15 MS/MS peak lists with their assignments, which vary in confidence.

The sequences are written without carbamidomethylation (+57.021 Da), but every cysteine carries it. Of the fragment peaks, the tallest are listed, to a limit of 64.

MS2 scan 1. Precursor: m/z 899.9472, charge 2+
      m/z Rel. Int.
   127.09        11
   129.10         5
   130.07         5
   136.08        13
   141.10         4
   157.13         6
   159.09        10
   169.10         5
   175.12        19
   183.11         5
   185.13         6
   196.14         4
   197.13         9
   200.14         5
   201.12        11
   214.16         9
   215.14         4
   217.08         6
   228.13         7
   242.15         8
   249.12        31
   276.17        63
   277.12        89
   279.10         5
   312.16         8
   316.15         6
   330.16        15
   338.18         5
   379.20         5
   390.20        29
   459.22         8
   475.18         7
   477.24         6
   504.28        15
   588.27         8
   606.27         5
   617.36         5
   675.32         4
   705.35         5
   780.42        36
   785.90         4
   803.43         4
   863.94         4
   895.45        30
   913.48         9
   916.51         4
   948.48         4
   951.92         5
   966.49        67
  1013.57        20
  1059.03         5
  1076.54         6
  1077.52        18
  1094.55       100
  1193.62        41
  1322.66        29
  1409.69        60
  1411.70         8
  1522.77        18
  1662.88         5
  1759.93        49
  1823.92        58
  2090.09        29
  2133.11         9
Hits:
1) FELSEVQADYILDTR | 99%
Precursor error: +0.8 ppm; Taxon: Pseudomonas aeruginosa; Order not shown by the fragments: F1-E2, L12-D13
Peak labels: 1094.55 is y9, 277.12 is b2, 966.49 is y8, 276.17 is y2, 1409.69 is y12, 1193.62 is y10, 780.42 is y6, 249.12 is a2, 895.45 is y7, 390.20 is b3, 1322.66 is y11, 175.12 is y1, 1077.52 is y9-NH3, 1522.77 is y13, 504.28 is y4, 330.16 is int ELS, 136.08 is Imm-Y, 201.12 is int LS, 312.16 is int ELS-H2O, 588.27 is b5-H2O, 459.22 is b4-H2O, 228.13 is int VQ, 316.15 is int SEV, 477.24 is b4, 217.08 is int SE, 1076.54 is y9-H2O, 617.36 is y5, 279.10 is int DY, 705.35 is b6, 183.11 is int LS-H2O, 606.27 is b5, 200.14 is int VQ-CO, 948.48 is y8-H2O

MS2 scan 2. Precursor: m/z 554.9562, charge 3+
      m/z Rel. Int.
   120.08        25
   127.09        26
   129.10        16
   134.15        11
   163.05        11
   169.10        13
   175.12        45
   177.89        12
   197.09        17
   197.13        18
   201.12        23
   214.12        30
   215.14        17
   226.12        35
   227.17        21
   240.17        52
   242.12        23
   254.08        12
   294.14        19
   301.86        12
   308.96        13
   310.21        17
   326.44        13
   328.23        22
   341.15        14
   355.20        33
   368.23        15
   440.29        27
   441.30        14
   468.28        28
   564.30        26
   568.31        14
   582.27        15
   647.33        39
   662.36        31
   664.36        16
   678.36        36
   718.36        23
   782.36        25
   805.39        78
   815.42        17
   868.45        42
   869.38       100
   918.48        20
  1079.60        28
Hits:
1) VNPGSLILSAEM(+15.99)M(+15.99)LR | 90%
Precursor error: -0.8 ppm; Taxon: Pseudomonas aeruginosa; Order not shown by the fragments: V1-N2, P3-L6, A10-E11, M12-L14
Peak labels: 869.38 is y7, 805.39 is y7-CH4SO, 175.12 is y1, 355.20 is int PGSL, 214.12 is b2, 468.28 is int PGSLI, 782.36 is y6, 242.12 is int PGS, 718.36 is y6-CH4SO, 918.48 is y8-CH4SO, 294.14 is b3-NH3, 197.09 is b2-NH3, 664.36 is b7-NH3, 582.27 is y4, 568.31 is b6

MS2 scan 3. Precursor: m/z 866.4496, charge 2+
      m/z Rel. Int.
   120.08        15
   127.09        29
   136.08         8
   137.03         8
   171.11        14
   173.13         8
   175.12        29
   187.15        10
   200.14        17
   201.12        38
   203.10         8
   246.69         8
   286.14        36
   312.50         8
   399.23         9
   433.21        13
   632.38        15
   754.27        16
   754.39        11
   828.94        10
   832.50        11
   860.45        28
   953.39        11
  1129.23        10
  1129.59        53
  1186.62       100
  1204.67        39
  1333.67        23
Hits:
1) GLDIFGPTAGAAQLEGSK | 90%
Precursor error: +0.4 ppm; Taxon: Pseudomonas aeruginosa; Order not shown by the fragments: G1-L2, P7-A9, G10-K18
Peak labels: 1186.62 is y13, 1129.59 is y12, 286.14 is b3, 860.45 is y9, 1333.67 is y14, 120.08 is Imm-F, 171.11 is b2, 433.21 is int DIFG, 828.94 is y17-H2O++, 399.23 is b4

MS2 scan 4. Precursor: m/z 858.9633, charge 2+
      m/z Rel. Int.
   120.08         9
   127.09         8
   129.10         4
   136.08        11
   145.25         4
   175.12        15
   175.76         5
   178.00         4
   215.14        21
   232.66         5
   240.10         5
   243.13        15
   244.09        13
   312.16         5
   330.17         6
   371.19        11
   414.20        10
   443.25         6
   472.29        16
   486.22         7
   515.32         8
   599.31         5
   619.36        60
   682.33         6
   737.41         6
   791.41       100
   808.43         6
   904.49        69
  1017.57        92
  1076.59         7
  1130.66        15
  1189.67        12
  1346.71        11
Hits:
1) LEQDTLLLGDFPLSR | 99%
Precursor error: +1.5 ppm; Order not shown by the fragments: L1-E2, G9-D10, P12-S14
Peak labels: 791.41 is y7, 1017.57 is y9, 904.49 is y8, 619.36 is y5, 215.14 is a2, 472.29 is y4, 243.13 is b2, 175.12 is y1, 1130.66 is y10, 244.09 is int QD, 371.19 is b3, 120.08 is Imm-F, 486.22 is b4, 330.17 is int DTL, 443.25 is int DTLL, 312.16 is int DTL-H2O

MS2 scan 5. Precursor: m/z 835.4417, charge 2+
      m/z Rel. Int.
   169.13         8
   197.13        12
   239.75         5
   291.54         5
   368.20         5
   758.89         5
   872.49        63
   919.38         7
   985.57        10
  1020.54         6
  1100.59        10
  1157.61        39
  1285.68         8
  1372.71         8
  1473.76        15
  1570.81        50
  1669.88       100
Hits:
1) VPTSQGDLPASELLSR | 99%
Precursor error: +0.3 ppm; Order not shown by the fragments: P9-R16
Peak labels: 1669.88 is p, 872.49 is y8, 1570.81 is y15, 1157.61 is y11, 1473.76 is y14, 197.13 is b2, 985.57 is y9, 1100.59 is y10, 169.13 is a2, 1285.68 is y12, 1372.71 is y13

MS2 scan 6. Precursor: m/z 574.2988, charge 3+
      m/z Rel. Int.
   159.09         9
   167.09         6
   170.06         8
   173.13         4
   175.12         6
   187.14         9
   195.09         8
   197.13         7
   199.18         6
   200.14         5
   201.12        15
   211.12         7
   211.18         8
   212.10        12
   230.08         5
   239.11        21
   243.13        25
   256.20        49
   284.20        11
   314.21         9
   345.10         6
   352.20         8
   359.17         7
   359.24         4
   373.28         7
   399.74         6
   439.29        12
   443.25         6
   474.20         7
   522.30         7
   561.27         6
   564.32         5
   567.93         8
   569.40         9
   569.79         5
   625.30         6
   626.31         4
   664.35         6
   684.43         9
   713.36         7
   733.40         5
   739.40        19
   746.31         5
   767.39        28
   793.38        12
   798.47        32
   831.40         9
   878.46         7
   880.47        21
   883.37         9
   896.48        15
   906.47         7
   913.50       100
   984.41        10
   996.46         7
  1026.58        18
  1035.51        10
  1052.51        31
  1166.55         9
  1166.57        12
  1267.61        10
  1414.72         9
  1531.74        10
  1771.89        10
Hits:
1) ELNKSLLDCM(+15.99)RAVR | 90%
Precursor error: -0.8 ppm; Order not shown by the fragments: E1-L2, N3-L7, C9-V13
Peak labels: 913.50 is b8, 798.47 is b7, 243.13 is b2, 896.48 is b8-NH3, 314.21 is int SLL, 175.12 is y1, 399.74 is b7++

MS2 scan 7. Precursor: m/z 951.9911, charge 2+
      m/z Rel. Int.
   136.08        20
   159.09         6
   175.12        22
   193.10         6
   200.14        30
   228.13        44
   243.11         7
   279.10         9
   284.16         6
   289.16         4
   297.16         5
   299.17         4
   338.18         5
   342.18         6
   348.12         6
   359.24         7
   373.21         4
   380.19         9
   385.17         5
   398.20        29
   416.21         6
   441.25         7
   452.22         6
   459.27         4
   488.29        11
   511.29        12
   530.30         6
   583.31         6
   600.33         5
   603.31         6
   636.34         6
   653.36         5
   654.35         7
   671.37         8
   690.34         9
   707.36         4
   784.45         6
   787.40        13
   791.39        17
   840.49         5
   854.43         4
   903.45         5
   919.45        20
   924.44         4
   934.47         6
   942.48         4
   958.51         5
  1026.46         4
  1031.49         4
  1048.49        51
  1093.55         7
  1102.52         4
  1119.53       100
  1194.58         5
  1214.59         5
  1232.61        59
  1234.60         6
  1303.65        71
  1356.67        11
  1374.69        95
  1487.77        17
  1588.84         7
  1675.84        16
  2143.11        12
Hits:
1) NISTIAALAEQTSDEALR | 99%
Precursor error: -0.9 ppm; Taxon: Pseudomonas aeruginosa; Order not shown by the fragments: N1-I2, A16-L17
Peak labels: 1119.53 is y10, 1374.69 is y13, 1303.65 is y12, 1232.61 is y11, 1048.49 is y9, 228.13 is b2, 200.14 is a2, 398.20 is b4-H2O, 175.12 is y1, 919.45 is y8, 1487.77 is y14, 791.39 is y7, 1675.84 is y16, 511.29 is b5-H2O, 488.29 is y4, 1356.67 is y13-H2O, 690.34 is y6, 671.37 is b7, 654.35 is b7-NH3, 1588.84 is y15, 359.24 is y3, 583.31 is b6-NH3, 416.21 is b4, 784.45 is b8, 603.31 is y5, 653.36 is b7-H2O, 1214.59 is y11-H2O, 600.33 is b6, 297.16 is b3-H2O, 373.21 is int STIA

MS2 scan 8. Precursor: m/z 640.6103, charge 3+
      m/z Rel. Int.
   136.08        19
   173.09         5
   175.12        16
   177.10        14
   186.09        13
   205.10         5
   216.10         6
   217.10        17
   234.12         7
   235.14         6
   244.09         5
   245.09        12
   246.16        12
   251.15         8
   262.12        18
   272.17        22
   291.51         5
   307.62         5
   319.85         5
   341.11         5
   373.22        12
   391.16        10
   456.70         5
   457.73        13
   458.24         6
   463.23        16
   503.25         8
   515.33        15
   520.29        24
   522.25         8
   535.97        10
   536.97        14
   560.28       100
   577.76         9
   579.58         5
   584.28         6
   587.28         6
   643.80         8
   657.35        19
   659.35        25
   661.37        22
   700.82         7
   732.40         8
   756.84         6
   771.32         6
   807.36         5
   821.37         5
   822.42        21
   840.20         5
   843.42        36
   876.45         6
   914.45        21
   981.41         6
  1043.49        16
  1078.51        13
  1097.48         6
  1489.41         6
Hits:
1) FNEENNEEAGEHFTPR | 99%
Precursor error: +0.5 ppm; Taxon: Pseudomonas aeruginosa; Order not shown by the fragments: F1-N2, N6-E7, G10-E11
Peak labels: 843.42 is y7, 520.29 is y4, 272.17 is y2, 914.45 is y8, 657.35 is y5, 262.12 is b2, 175.12 is y1, 1043.49 is y9, 457.73 is y8++, 373.22 is y3, 245.09 is b2-NH3, 391.16 is b3, 577.76 is y10-H2O++, 522.25 is y9++, 643.80 is y11++, 234.12 is a2, 700.82 is y12++

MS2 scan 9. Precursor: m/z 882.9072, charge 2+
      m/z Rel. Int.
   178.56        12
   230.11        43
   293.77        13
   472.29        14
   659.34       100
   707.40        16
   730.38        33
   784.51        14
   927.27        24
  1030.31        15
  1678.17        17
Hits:
1) TQSAGDVM(+15.99)TQAPGSVDGK | 60%
2) another sequence or form | 40%
Peak labels: 659.34 is y7, 230.11 is b2, 730.38 is y8

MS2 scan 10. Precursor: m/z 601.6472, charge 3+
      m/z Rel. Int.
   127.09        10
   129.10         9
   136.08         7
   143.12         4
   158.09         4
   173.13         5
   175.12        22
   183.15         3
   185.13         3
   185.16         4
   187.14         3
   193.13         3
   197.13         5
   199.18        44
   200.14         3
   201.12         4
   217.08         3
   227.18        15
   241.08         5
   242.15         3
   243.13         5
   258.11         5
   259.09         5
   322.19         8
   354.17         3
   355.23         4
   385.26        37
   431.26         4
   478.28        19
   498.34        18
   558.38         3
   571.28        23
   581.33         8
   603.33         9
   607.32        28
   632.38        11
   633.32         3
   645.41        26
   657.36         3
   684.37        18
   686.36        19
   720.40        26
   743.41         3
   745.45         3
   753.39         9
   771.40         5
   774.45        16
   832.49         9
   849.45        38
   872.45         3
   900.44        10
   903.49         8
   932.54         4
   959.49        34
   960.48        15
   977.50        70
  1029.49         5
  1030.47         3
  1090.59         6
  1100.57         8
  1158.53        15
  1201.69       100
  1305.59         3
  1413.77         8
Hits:
1) RLDGELSEEEFLPLR | 99%
Precursor error: -0.7 ppm; Order not shown by the fragments: R1-E5, P13-L14
Peak labels: 385.26 is y3, 645.41 is y5, 571.28 is b5, 175.12 is y1, 684.37 is b6, 498.34 is y4, 774.45 is y6, 1158.53 is b10, 900.44 is b8, 127.09 is b2-NH3++, 753.39 is b7-H2O, 903.49 is y7, 1029.49 is b9, 771.40 is b7, 158.09 is y1-NH3, 193.13 is y3++, 1305.59 is b11, 743.41 is a7, 872.45 is a8

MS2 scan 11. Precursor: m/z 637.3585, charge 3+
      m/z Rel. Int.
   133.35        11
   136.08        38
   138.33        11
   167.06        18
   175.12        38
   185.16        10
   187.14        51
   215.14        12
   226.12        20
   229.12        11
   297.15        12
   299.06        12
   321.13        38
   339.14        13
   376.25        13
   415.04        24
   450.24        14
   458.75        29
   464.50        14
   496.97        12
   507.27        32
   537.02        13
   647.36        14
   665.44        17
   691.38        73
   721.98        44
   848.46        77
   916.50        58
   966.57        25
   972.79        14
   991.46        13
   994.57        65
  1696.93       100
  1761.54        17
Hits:
1) TLANDRIPLPQAIFGAGR | 90%
Precursor error: +0.2 ppm; Order not shown by the fragments: T1-L2, A3-L9, P10-Q11, A12-I13, F14-G17
Peak labels: 848.46 is y16++, 691.38 is y7, 994.57 is b9, 916.50 is y9, 187.14 is a2, 175.12 is y1, 507.27 is y5, 458.75 is y9++, 966.57 is a9, 226.12 is int PQ, 450.24 is y9-NH3++, 215.14 is b2, 297.15 is int PQA

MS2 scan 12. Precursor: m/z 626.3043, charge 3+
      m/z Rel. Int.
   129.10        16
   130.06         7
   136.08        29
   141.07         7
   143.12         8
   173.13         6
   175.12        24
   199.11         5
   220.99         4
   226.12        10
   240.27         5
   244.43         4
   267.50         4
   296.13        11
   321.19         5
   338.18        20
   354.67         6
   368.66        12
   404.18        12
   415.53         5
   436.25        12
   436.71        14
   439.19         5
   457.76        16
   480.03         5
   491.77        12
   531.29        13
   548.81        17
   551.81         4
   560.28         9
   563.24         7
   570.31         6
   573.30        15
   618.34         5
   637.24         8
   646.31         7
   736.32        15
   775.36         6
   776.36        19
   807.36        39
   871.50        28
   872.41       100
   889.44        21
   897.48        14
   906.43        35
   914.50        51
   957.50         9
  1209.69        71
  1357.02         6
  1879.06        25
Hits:
1) HANPCGVAVVPEDEGGIR | 99%
Precursor error: +0.7 ppm; Taxon: Pseudomonas aeruginosa; Order not shown by the fragments: H1-V7, E14-I17
Peak labels: 872.41 is y8, 807.36 is b8, 906.43 is b9, 175.12 is y1, 736.32 is b7, 436.71 is y8++, 531.29 is y5, 368.66 is b7++, 404.18 is b8++, 646.31 is y6, 775.36 is y7

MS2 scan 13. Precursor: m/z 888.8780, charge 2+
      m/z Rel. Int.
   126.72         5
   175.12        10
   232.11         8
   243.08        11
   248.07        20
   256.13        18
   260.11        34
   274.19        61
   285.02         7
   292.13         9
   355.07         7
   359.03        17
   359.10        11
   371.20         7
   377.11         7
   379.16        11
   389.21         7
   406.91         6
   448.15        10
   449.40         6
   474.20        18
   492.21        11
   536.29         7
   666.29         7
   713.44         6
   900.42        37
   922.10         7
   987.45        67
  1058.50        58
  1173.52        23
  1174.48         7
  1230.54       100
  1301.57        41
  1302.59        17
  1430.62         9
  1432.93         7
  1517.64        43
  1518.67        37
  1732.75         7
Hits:
1) VCSEAGDASGSGYFDVR | 99%
Precursor error: -0.4 ppm; Taxon: Pseudomonas aeruginosa; Order not shown by the fragments: V1-C2, G10-Y13
Peak labels: 1230.54 is y12, 987.45 is y9, 274.19 is y2, 1058.50 is y10, 1517.64 is y15, 1301.57 is y13, 900.42 is y8, 260.11 is b2, 1173.52 is y11, 248.07 is int CS, 359.10 is int CSE-H2O, 448.15 is int CSEA, 175.12 is y1, 1430.62 is y14, 232.11 is a2, 389.21 is y3, 536.29 is y4, 377.11 is int CSE, 371.20 is y3-H2O

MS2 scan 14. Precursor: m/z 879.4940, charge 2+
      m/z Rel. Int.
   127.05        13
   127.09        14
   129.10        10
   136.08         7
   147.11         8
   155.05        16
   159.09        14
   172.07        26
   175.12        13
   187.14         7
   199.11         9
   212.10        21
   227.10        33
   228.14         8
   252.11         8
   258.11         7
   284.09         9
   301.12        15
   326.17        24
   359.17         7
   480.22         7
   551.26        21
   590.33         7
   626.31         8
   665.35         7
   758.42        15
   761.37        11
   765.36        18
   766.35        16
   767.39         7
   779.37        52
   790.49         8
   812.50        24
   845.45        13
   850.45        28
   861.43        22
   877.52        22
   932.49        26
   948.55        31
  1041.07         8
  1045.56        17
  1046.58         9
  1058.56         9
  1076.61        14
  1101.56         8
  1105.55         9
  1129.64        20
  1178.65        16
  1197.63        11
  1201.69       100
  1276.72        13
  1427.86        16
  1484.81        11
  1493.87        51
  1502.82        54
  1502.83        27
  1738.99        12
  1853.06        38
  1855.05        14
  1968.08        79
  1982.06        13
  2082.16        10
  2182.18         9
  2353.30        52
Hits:
1) AALPEVTQASGALFAALK | 90%
Precursor error: +0.6 ppm; Taxon: Pseudomonas aeruginosa; Order not shown by the fragments: A1-L3, P4-E5, V6-T7, G11-L17
Peak labels: 1502.82 is y15, 948.55 is y10, 877.52 is y9, 1076.61 is y11, 1276.72 is y13, 1484.81 is y15-H2O, 129.10 is y1-H2O, 790.49 is y8, 147.11 is y1

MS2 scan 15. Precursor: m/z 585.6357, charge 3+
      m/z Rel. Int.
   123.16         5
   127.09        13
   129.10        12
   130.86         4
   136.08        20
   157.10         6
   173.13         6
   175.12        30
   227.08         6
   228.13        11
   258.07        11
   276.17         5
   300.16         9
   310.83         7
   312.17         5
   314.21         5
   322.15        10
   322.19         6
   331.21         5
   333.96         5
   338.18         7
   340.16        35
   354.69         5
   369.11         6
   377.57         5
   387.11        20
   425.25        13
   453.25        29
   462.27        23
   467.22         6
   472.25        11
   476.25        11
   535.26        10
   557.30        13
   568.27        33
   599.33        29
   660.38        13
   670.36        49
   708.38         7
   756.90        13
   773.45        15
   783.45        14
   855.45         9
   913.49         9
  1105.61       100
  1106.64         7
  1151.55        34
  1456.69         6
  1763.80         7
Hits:
1) GGQGPDHPVHLAIAETR | 90%
Precursor error: -0.4 ppm; Order not shown by the fragments: G1-Q3, G4-H7, P8-H10, A12-I13, A14-E15
Peak labels: 175.12 is y1, 773.45 is y7, 756.90 is y14++, 660.38 is y6, 476.25 is y4, 1106.64 is y10, 276.17 is y2

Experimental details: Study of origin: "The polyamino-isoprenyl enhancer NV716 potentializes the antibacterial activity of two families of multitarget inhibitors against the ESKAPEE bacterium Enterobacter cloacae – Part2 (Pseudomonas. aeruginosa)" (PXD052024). Sampled organism(s): Pseudomonas aeruginosa BWHPSA046. Lysate (1 mg/mL) incubated with CyC32yne 200 µM or DMSO overnight; click reaction with desthiobiotin-PEG3-azide; acetone precipitation; streptavidin enrichment; in-gel trypsin digestion; nanoLC-MS/MS on Q Exactive Plus (HCD). The peptides come from proteins digested with trypsin. Analysis was carried out on Q Exactive Plus. Fragment m/z values are singly charged equivalents where a charge could be assigned, and as recorded otherwise.